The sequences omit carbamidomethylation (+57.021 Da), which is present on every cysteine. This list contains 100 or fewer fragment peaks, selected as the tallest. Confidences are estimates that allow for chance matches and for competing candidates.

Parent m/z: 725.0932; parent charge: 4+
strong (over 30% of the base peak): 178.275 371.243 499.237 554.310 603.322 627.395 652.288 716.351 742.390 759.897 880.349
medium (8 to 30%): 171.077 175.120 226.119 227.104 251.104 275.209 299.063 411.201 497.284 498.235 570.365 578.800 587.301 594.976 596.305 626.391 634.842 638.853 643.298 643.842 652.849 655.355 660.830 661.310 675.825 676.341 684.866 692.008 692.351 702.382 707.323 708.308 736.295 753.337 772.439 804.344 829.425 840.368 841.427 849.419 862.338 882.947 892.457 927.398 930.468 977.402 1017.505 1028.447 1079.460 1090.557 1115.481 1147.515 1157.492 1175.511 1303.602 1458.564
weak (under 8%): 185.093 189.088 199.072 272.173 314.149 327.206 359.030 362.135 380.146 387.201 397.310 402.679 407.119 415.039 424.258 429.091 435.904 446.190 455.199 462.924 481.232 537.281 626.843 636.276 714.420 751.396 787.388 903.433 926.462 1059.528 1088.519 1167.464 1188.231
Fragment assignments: 759.897 b15++, 652.288 y6, 554.310 y6-H3PO4, 371.243 y3, 742.390 y8-H3PO4, 840.368 y8, 652.849 b13++, 587.301 b12-H2O++, 596.305 b12++, 702.382 b14++, 927.398 y9, 753.337 y7, 1028.447 y10, 643.842 b13-H2O++, 841.427 b16++, 829.425 y9-H3PO4, 655.355 y7-H3PO4, 1017.505 y11-H3PO4, 1303.602 b26-H2O++, 171.077 int. ST-H2O, 1115.481 y11, 175.120 y1, 772.439 b7, 882.947 b17-H2O++, 930.468 y10-H3PO4, 1090.557 b11, 497.284 y5-H3PO4, 594.976 b17+++, 926.462 b18-H2O++, 362.135 int. DYT-H2O, 787.388 b24+++, 455.199 y9-H2O++, 380.146 int. DYT, 189.088 int. ST
Interpretation: RKVTGTEGSSSTLVDYTSTSSTGGS(ph)PVR
Confidence: high
Mods: phosphorylation on S25
Share of listed intensity explained: 41%
Cleavages seen: 16 of 27
Precursor neutral mass: 2896.344 Da

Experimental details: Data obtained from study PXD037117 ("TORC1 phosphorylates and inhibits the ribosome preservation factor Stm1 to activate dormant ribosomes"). Species listed for the study: Saccharomyces cerevisiae and Homo sapiens. Sample details: extract: phosphopeptides (Fe(III)-IMAC enrichment). What were the spectra measured on? Orbitrap Fusion Lumos.